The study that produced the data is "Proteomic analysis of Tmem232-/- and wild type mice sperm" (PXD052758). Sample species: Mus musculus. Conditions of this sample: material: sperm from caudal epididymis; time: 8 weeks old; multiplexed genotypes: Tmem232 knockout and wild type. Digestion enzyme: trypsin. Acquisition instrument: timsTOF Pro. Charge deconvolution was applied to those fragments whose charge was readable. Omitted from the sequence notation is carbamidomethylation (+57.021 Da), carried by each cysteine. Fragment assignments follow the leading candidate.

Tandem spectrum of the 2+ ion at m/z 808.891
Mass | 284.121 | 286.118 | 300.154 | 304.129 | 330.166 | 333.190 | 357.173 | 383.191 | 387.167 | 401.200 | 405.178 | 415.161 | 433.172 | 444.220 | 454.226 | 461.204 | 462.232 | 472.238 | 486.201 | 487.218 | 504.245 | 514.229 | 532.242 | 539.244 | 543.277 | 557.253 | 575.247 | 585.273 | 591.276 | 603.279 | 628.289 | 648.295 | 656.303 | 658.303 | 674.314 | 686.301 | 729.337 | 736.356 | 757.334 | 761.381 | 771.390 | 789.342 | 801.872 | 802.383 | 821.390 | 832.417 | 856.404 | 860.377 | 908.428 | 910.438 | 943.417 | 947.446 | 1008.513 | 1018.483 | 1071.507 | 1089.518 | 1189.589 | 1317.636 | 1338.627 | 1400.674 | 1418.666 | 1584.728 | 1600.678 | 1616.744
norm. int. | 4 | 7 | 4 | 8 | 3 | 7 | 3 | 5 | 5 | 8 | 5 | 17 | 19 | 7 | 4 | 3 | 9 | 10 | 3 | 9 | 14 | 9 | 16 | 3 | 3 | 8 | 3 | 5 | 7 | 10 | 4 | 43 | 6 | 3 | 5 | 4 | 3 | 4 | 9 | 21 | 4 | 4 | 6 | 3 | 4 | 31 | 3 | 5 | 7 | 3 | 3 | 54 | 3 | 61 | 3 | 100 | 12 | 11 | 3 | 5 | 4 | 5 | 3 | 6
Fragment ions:
mz,ion
821.390,y7
908.428,y8 +S
504.245,y9(2+) +V
539.244,y10-NH3(2+)
1338.627,y12-H2O
Best match: FLFDSVSSQNM(+15.99)GLR
How sure: weak
Precursor neutral mass: 1615.767 Da